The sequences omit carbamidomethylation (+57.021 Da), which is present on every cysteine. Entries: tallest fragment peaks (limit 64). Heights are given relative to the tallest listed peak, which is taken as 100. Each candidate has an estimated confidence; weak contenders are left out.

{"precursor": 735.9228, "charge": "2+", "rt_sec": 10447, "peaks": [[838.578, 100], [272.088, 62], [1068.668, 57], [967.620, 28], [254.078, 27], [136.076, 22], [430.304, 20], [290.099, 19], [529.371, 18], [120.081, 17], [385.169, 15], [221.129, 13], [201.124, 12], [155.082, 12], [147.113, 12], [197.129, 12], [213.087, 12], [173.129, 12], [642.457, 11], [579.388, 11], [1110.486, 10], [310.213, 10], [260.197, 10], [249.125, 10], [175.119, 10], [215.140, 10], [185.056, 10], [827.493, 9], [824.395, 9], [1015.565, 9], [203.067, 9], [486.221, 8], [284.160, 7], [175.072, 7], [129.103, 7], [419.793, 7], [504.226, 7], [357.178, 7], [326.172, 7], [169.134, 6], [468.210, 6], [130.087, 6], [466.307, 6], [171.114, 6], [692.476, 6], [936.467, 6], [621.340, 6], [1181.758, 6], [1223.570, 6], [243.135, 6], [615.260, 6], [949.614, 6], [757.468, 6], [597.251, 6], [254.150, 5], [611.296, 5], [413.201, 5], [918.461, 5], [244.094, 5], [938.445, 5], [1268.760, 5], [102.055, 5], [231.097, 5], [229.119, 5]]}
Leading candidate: DSSLTEPVIVGLLK (confident)
Modifications: none; Calculated monoisotopic mass: 1469.8341 Da; Precursor mass error: -2.1 ppm; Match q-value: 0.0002; Protein: Serine/threonine protein phosphatase 2A regulatory subunit (PPP2R5D, A0A8V0Z7F0); Position in protein: 352-365; Organism: Gallus gallus; Measured neutral mass: 1469.831 Da; Stretches of unproven order: D1-S2, P7-V8, G11-L12
Fragment matches: immonium E = 102.06, y1-18 = 129.10, y1-17 = 130.09, y1 = 147.11, int(PV-28) = 169.13, int(GL) = 171.11, int(SL-28) = 173.13, a2 = 175.07, b2-18 = 185.06, int(PV) = 197.13, int(SL) = 201.12, b2 = 203.07, int(TE-18) = 213.09, int(LT) = 215.14, int(TE) = 231.10, y2 = 260.20, b3-18 = 272.09, b3 = 290.10, int(PVI) = 310.21, int(EPV) = 326.17, b4-18 = 385.17, y8^2+ = 419.79, y4 = 430.30, b5-18 = 486.22, b5 = 504.23, y5 = 529.37, int(PVIVGL) = 579.39, b6-18 = 615.26, y6 = 642.46, y8 = 838.58, y9-18 = 949.61, y9 = 967.62, y10 = 1068.67, y11 = 1181.76
Further peaks fit a co-eluting peptide: TFLGDAMDVFEAR (2+, m/z 736.35): y1 = 175.12, b2 = 249.13, y5 = 621.34, y8 = 938.45, y10 = 1110.49, y11 = 1223.57

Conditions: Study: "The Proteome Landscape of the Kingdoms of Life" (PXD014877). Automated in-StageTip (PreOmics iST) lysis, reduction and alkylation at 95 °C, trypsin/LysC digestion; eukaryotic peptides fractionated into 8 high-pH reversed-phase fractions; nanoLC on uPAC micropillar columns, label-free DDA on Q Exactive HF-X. Conditions of this sample: organism: Gallus gallus; fraction: high-pH fraction 7. The protein sample was treated with trypsin for digestion. Fragmented using HCD.